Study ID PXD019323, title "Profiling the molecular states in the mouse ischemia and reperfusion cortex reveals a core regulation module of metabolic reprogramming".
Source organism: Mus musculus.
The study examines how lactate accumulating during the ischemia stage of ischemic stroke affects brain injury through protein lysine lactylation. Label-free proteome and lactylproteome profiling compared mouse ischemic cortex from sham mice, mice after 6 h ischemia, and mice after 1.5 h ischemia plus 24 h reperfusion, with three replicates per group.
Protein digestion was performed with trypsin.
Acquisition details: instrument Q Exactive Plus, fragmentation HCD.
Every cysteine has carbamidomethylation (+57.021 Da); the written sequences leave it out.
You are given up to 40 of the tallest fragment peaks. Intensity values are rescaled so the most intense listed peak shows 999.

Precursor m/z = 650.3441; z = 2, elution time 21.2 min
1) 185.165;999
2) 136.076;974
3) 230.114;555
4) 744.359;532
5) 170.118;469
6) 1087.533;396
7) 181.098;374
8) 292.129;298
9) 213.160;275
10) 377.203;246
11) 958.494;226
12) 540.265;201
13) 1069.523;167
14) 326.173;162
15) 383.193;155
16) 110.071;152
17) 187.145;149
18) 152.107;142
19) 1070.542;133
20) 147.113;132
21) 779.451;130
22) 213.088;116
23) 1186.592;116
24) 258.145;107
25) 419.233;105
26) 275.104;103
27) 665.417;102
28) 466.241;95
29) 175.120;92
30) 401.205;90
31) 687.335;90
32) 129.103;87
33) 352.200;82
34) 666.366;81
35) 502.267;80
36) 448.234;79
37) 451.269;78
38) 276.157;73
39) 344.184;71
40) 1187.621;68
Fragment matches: 147.113 y1, 276.157 y2, 377.203 y3, 540.265 y4, 687.335 y5, 744.359 y6, 958.494 y7, 1087.533 y8, 1186.592 y9, 213.160 b2, 129.103 y1-H2O, 258.145 y2-H2O, 1069.523 y8-H2O, 185.165 a2, 326.173 int EK[hydroxyisobutyryl]-H2O, 344.184 int EK[hydroxyisobutyryl], 383.193 int EK[hydroxyisobutyryl]G-H2O, 401.205 int EK[hydroxyisobutyryl]G, 419.233 int K[hydroxyisobutyryl]GF, 136.076 immonium Y
Candidates:
* IVEK[hydroxyisobutyryl]GFYTEK (90%)
Mods: hydroxyisobutyrylation on K4
Molecular formula: C61H94N12O19
Monoisotopic mass: 1298.6758 Da
Error: -1.7 ppm
Share of listed intensity explained: 61%
Backbone bonds with an ion: 9 of 9
From protein: Calcium/calmodulin-dependent protein kinase type 1D (Camk1d, Q8BW96)
Position in protein: 110-119
Species: Mus musculus
Measured neutral mass: 1298.674 Da
Order taken from the database: none